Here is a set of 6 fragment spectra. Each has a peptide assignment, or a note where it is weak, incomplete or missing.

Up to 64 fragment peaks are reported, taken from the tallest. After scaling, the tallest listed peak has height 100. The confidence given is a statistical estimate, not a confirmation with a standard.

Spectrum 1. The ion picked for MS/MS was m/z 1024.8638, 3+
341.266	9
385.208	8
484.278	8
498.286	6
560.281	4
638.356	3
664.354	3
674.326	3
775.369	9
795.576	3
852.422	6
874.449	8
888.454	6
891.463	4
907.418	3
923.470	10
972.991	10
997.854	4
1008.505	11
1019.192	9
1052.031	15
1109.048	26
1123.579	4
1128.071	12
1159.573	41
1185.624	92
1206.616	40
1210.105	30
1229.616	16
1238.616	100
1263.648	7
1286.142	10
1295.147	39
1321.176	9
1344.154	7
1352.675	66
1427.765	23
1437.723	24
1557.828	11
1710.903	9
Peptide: VVGIDLGTTNSAVAAM(+15.99)EGGKPTIVTNAEGQR (confidence 99%)
Annotated peaks: 385.208 int VGID, 484.278 b5, 560.281 y5, 674.326 y6, 775.369 y7, 852.422 y16++, 874.449 y8, 891.463 y18-CH4SO++, 923.470 y18++, 972.991 y19++, 1008.505 y20++, 1019.192 precursor-NH3+++, 1052.031 y21++, 1109.048 y22++, 1159.573 y23++, 1185.624 y11, 1206.616 y25-CH4SO++, 1210.105 y24++, 1229.616 y25-H2O++, 1238.616 y25++, 1286.142 y26-H2O++, 1295.147 y26++, 1344.154 y27-NH3++, 1352.675 y27++, 1427.765 y14, 1437.723 y29++

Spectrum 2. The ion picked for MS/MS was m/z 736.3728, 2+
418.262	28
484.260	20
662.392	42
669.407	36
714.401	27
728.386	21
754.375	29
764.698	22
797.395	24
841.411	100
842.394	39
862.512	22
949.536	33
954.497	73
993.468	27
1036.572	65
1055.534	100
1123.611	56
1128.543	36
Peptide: SSSSSSSSIIMASIK (confidence 90%)
Annotated peaks: 418.262 y4, 662.392 y6, 862.512 y8, 949.536 y9, 1036.572 y10, 1123.611 y11

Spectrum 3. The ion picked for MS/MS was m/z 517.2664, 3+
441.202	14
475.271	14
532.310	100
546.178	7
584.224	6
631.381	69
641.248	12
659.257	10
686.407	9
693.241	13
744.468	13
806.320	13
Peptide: EEDIDGFLVGGASLK (confidence 90%)
Annotated peaks: 532.310 y6, 584.224 b5-H2O, 631.381 y7, 641.248 b6-H2O, 659.257 b6, 744.468 y8, 806.320 b7

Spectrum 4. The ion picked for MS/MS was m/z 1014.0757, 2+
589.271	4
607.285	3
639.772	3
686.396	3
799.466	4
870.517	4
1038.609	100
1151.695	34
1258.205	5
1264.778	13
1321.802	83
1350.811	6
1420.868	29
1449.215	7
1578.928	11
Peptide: TSIM(+15.99)SAVGLLPAALQGINVR (confidence 90%)
Annotated peaks: 589.271 b6-H2O, 686.396 y6, 870.517 y8, 1038.609 y10, 1151.695 y11, 1264.778 y12, 1321.802 y13, 1420.868 y14, 1578.928 y16

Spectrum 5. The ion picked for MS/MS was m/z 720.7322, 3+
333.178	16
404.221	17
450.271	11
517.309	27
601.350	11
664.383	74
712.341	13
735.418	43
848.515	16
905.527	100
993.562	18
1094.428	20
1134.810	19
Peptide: SVLVEPTSGNTGIGLAFIAASR (confidence 90%)
Annotated peaks: 404.221 y4, 517.309 y5, 664.383 y6, 735.418 y7, 848.515 y8, 905.527 y9

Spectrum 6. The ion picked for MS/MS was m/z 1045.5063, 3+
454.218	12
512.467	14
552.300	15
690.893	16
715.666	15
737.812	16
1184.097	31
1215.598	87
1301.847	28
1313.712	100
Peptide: ATIANM(+15.99)SPEYGATM(+15.99)GFFPVDHVTLEYLK (confidence 60%)
Annotated peaks: 552.300 y4, 1215.598 y21++, 1313.712 y11

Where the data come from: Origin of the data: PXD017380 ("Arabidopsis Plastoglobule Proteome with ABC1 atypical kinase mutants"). organism=Arabidopsis thaliana. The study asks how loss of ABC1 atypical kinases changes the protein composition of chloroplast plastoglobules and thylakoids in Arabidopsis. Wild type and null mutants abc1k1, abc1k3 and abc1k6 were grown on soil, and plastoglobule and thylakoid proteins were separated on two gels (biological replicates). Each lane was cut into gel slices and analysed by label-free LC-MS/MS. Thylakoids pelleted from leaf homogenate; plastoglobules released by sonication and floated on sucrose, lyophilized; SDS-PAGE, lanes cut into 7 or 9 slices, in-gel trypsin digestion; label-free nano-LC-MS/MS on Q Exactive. The proteins had been digested by trypsin. MS instrument: Q Exactive.